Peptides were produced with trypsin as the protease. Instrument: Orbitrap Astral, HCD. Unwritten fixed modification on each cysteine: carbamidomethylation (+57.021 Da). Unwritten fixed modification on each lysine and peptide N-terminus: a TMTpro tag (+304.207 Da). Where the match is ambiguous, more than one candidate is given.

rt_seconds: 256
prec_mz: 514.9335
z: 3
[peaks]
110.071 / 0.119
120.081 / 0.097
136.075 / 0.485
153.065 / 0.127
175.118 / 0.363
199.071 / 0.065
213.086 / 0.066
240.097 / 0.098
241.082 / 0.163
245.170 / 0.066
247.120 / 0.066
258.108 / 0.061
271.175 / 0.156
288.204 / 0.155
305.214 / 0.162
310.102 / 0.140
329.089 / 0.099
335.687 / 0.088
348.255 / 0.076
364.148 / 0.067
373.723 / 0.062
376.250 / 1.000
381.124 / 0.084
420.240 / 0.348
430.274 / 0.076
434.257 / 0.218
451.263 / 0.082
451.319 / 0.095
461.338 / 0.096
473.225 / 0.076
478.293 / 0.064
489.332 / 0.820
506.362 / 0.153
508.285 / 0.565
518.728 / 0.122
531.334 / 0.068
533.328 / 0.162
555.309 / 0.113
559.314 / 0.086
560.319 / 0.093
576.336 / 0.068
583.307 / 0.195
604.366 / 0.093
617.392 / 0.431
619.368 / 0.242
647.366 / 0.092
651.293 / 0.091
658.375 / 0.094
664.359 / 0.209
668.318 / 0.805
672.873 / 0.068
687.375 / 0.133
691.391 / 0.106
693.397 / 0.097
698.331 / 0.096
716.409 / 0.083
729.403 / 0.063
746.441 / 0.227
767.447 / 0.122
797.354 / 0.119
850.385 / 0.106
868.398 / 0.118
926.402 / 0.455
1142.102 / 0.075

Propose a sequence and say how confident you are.
ALQEECGYLR
Match confidence: high, 99%
Alternative assignments: none found

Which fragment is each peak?
175.118 y1+ | 288.204 y2+ | 451.263 y3+ | 508.285 y4+ | 668.318 y5+ | 797.354 y6+ | 926.402 y7+ | 376.250 b1+ | 489.332 b2+ | 617.392 b3+ | 746.441 b4+ | 271.175 y2-NH3+ | 651.293 y5-NH3+ | 518.728 y8-H2O++ | 729.403 b4-NH3+ | 348.255 a1+ | 461.338 a2+ | 240.097 int. QE-H2O | 258.108 int. QE | 381.124 int. CGY | 136.075 immonium Y | 305.214 cleaved tag

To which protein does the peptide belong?
Neurofilament heavy polypeptide (NEFH, P12036), residues 222 to 231.

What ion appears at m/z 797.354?
That peak, m/z 797.354, is y6+: the last 6 residues (ECGYLR), charge 1+.

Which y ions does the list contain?
y1, y2, y3, y4, y5, y6 and y7.